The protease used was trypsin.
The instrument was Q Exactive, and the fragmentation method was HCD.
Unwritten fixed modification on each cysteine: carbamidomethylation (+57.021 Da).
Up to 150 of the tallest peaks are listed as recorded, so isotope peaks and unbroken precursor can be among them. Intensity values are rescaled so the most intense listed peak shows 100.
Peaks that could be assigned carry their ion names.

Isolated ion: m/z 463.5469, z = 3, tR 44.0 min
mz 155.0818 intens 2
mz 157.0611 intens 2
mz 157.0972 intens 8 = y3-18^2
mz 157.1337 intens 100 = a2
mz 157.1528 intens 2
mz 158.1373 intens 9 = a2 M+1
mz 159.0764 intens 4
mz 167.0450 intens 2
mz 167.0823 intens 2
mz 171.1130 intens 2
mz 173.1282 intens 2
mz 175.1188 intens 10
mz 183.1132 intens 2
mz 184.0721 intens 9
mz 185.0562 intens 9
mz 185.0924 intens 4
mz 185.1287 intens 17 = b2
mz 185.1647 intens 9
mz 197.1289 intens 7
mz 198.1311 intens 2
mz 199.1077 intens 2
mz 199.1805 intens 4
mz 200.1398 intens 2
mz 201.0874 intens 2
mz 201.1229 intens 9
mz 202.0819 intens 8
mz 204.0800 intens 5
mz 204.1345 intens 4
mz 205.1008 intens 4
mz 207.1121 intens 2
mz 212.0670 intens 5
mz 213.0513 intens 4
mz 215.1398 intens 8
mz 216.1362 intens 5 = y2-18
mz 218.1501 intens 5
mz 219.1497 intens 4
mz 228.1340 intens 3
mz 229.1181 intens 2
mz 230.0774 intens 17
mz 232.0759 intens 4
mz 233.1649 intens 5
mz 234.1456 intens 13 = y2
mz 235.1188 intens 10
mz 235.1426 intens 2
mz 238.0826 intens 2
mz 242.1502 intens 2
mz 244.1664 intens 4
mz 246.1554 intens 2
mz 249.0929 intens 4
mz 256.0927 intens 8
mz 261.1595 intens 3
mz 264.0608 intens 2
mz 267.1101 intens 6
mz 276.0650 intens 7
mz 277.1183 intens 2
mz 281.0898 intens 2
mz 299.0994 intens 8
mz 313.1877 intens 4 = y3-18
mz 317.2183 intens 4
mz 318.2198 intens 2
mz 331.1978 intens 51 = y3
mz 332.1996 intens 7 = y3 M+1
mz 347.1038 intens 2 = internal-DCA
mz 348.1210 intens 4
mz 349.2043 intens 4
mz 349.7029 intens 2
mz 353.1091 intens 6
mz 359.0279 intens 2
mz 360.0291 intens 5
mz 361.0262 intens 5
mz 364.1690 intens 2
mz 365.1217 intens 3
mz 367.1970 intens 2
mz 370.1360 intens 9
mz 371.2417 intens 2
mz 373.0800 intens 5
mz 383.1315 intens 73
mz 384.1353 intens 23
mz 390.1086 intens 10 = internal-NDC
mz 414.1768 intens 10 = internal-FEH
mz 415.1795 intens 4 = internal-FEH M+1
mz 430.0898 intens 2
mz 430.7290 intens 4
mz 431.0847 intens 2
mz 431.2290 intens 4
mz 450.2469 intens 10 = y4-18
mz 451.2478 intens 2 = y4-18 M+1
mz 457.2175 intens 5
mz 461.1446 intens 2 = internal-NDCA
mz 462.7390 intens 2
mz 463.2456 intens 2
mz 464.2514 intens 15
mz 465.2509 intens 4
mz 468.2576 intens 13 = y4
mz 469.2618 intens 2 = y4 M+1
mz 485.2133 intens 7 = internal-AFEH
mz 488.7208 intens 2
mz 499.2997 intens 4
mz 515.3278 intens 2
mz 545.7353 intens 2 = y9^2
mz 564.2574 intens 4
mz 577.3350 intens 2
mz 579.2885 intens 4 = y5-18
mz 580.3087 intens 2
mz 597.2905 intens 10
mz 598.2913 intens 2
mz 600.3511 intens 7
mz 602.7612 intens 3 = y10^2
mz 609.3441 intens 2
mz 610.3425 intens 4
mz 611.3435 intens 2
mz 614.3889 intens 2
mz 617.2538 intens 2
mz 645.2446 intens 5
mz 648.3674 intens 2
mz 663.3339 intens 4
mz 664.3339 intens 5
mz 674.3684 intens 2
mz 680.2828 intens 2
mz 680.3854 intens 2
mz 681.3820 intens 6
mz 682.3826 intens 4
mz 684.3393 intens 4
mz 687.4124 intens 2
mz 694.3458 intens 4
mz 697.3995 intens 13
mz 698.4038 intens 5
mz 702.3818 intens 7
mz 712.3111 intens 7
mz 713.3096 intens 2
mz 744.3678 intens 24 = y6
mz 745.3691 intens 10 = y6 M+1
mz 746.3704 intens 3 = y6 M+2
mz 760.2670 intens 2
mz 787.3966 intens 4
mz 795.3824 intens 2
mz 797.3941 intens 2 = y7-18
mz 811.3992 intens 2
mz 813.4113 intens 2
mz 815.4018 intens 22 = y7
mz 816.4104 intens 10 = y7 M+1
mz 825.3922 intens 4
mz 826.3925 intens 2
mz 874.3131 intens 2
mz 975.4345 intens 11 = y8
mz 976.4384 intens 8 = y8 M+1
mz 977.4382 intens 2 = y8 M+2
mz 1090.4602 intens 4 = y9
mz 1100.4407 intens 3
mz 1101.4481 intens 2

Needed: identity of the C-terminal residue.
Lysine, symbol K.

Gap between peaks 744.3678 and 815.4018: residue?
A residue mass of 71.0371, that of alanine (A), matches the observed gap of 71.0340.

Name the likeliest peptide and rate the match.
AINDCAFEHPSK
Match confidence: 0.99

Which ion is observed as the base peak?
The peak at m/z 157.1337 is the ion a2, which here means the first 2 residues (AI), charge 1+, minus CO.